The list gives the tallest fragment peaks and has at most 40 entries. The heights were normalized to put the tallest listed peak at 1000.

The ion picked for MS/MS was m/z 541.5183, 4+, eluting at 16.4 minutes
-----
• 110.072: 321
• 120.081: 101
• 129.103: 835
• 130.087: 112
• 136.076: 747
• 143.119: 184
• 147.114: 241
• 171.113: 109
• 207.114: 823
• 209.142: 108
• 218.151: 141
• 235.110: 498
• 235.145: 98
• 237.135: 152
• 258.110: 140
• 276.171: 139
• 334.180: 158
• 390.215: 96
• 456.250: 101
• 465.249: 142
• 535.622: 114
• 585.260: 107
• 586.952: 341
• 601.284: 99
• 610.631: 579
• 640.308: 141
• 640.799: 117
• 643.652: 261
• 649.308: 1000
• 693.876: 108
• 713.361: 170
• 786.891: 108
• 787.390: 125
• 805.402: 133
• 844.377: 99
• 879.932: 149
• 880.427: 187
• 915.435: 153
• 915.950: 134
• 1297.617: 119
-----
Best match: AYVAGEFKPGGGSHSGRDWGK
Assignment confidence: 90%
Modified residues: none; Elemental formula: C96H139N29O29; Theoretical neutral mass: 2162.0293 Da; Mass error: +6.8 ppm; Backbone bonds with an ion: 9 of 20; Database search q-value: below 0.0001; From protein: Dissimilatory-type sulfite reductase subunit alpha (dsrA, A0A4P6I528); Measured neutral mass: 2162.044 Da; Order not shown by the fragments: A1-Y2, G5-E6, P9-H14, S15-D18, W19-G20
Labelled peaks:
147.11: y1
390.22: y3
805.40: y7
1297.62: y13
649.31: y13 2+
713.36: y14 2+
786.89: y15 2+
879.93: y17 2+
586.95: y17 3+
915.44: y18 2+
610.63: y18 3+
643.65: y19 3+
235.11: b2
334.18: b3
129.10: y1-H2O
130.09: y1-NH3
787.39: y7-H2O
640.31: y13-H2O 2+
640.80: y13-NH3 2+
207.11: a2
143.12: internal VA-CO
171.11: internal VA
258.11: internal AGE
276.17: internal FK
110.07: immonium H
120.08: immonium F
136.08: immonium Y
880.43: y17 2+ isotope

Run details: Proteins were digested with trypsin. Which instrument and fragmentation? Orbitrap Exploris 480 and HCD.